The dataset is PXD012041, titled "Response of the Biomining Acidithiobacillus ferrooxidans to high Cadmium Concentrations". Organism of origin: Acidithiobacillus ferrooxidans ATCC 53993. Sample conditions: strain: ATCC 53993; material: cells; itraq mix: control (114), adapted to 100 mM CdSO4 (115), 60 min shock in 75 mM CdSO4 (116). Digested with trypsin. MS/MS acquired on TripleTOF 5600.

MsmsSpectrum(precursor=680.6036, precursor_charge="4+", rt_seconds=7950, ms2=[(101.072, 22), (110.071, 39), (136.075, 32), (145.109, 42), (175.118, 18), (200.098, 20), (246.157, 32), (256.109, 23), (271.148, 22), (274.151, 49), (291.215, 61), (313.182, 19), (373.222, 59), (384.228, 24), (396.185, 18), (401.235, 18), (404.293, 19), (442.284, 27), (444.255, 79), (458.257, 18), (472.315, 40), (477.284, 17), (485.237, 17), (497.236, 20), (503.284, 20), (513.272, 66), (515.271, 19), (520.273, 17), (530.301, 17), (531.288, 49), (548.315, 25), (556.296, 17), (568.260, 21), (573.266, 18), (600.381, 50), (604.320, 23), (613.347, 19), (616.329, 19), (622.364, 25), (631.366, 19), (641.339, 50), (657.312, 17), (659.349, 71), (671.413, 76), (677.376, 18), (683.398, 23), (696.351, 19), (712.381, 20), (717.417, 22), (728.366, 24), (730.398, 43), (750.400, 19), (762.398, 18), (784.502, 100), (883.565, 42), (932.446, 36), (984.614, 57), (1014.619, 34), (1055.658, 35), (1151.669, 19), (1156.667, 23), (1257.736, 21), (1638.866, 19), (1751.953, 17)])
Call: (+144.10)-EVASQASDEAGDGTTTATVLAQAIIR
Confidence: 0.99
Modifications: an iTRAQ 4-plex tag on the N-terminus
Elemental formula: C110[13C]3H191N32[15N]O44
Precursor error: +2.2 ppm
Explained intensity: 53%
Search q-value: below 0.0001
Observed mass: 2718.385 Da
Order not shown by the fragments: S7-D8, E9-T14, Q22-I25
Identified fragments: 101.072 (imm(Q)), 145.109 (tag ion), 175.118 (y1), 246.157 (a1), 274.151 (b1), 373.222 (b2), 442.284 (y8++), 444.255 (b3), 513.272 (b4-H2O), 531.288 (b4), 600.381 (y5), 641.339 (b5-H2O), 659.349 (b5), 671.413 (y6), 712.381 (b6-H2O), 730.398 (b6), 784.502 (y7), 883.565 (y8), 932.446 (b8), 984.614 (y9), 1055.658 (y10), 1257.736 (y12)